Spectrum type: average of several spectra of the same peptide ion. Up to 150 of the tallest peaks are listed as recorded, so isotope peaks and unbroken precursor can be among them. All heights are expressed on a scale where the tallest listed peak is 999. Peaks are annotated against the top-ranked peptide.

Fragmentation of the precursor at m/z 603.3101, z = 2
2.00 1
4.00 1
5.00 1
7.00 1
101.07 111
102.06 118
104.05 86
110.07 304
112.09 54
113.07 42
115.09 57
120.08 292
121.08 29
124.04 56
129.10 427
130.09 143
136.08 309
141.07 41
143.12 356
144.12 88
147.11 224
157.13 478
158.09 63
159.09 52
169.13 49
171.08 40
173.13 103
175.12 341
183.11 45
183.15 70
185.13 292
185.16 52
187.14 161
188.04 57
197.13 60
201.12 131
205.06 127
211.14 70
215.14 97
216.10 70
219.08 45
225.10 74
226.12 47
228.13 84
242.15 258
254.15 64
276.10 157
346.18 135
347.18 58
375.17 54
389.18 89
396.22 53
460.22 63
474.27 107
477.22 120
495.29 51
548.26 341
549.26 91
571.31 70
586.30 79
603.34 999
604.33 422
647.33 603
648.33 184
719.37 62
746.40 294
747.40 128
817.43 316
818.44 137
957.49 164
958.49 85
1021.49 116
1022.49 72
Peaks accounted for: 175.12: y1 +R, 346.18: y4 +GGG, 477.22: y5 +M, 548.26: y6 +A, 647.33: y7 +V, 746.40: y8 +V, 817.43: y9 +A, 1021.49: y11 +GM[Oxidation], 185.13: b2 +AL, 242.15: b3 +G, 389.18: b4 +M[Oxidation], 460.22: b5 +A, 158.09: y1-NH3, 957.49: y11-CH4SO, 396.22: b5-CH4SO, 495.29: b6-CH4SO, 157.13: a2, 571.31: precursor-CH4SO(2+), 205.06: internal GM[Oxidation], 219.08: internal M[Oxidation]A, 276.10: internal GM[Oxidation]A, 375.17: internal GM[Oxidation]AV, 104.05: immonium M, 112.09: immonium R-NH3, 549.26: y6 isotope, 648.33: y7 isotope, 747.40: y8 isotope, 818.44: y9 isotope, 958.49: y11-CH4SO isotope, 1022.49: y11 isotope
Best hit: ALGM[Oxidation]AVVAMGGGR
ID confidence: 99%
Not ruled out: n/a
Modified residues: oxidation on M4
Molecular formula: C49H88N16O15S2
Explained intensity: 47%
Bonds covered: 9 of 12
Source protein: Thymidine phosphorylase (deoA, P07650)
Location: 358-370
Protein's organism: Escherichia coli
Residues whose order the peaks leave open: A1-L2

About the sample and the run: The sample under study is from Escherichia coli. How were the ions fragmented? By HCD.